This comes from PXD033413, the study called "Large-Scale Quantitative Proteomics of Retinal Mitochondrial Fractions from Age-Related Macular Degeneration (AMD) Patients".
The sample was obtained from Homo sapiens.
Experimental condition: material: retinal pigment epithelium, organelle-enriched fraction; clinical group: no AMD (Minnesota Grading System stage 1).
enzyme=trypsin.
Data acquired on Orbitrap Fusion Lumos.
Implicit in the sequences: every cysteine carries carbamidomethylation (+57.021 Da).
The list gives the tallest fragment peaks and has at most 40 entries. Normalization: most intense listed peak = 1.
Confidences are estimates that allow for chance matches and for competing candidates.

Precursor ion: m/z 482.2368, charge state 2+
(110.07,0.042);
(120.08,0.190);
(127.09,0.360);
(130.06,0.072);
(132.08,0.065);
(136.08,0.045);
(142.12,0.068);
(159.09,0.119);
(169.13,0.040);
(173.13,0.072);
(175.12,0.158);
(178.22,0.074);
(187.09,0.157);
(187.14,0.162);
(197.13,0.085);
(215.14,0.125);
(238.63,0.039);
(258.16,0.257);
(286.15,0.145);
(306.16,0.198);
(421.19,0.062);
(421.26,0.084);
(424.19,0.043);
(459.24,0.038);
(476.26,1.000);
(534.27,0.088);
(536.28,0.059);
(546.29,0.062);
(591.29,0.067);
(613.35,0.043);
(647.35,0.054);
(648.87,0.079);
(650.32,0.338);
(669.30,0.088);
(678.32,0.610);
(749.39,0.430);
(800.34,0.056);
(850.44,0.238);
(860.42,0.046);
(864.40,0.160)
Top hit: VWSDPFGR (0.99)
Chemical formula: C45H62N12O12 | Error: -2.0 ppm | Share of listed intensity explained: 46% | Protein match: Small integral membrane protein 20 (SMIM20, Q8N5G0) | Residues: 59-66 | Species: Homo sapiens | Residues whose order the peaks leave open: P5-G7
Identified fragments: 175.12 -> y_1, 476.26 -> y_4, 238.63 -> y_4^2, 591.29 -> y_5, 678.32 -> y_6, 864.40 -> y_7, 286.15 -> b_2, 459.24 -> y_4-NH3, 424.19 -> y_7-NH3^2, 258.16 -> a_2, 120.08 -> imm(F), 159.09 -> imm(W)
Further peaks fit a co-eluting peptide: IMHTDAMIIDMR [z=3] - 306.16 -> y_2, 421.19 -> y_3, 534.27 -> y_4, 647.35 -> y_5, 669.30 -> b_6, 800.34 -> b_7